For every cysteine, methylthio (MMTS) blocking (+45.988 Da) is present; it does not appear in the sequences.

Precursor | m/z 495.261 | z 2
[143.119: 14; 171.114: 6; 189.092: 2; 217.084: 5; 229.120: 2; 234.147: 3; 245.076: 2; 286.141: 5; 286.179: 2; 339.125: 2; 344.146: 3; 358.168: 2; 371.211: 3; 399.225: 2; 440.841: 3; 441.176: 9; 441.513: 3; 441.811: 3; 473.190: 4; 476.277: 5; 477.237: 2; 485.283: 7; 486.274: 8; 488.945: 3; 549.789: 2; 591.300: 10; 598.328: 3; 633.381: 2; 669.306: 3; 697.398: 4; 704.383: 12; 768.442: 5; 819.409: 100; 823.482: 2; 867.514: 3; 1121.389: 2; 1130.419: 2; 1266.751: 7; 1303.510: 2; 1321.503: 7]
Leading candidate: GIDLDELSK
P(correct): 99%
Modifications: none; Elemental formula: C42H72N10O17; Monoisotopic mass: 988.5077 Da; Explained intensity: 66%; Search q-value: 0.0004; From protein: AAA ATPase, putative (Tb11.01.4940, Q382K0); Precursor neutral mass: 988.507 Da; Residues whose order the peaks leave open: G1-I2, E6-L7, S8-K9
Peaks accounted for: y2 (234.147), y4 (476.277), y5 (591.300), y6 (704.383), y7 (819.409), b2 (171.114), b3 (286.141), b4 (399.225), a2 (143.119), int(DE-CO) (217.084), int(ID) (229.120), int(DE) (245.076), int(DLD) (344.146), int(LDE) (358.168), int(DLDE) (473.190)

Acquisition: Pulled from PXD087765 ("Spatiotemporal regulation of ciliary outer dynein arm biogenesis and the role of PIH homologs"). Source species: Trypanosoma brucei. Recorded for this sample: genotype: PIH1D1 RNAi knockdown. Enzyme: trypsin. Instrument used: TripleTOF 5600.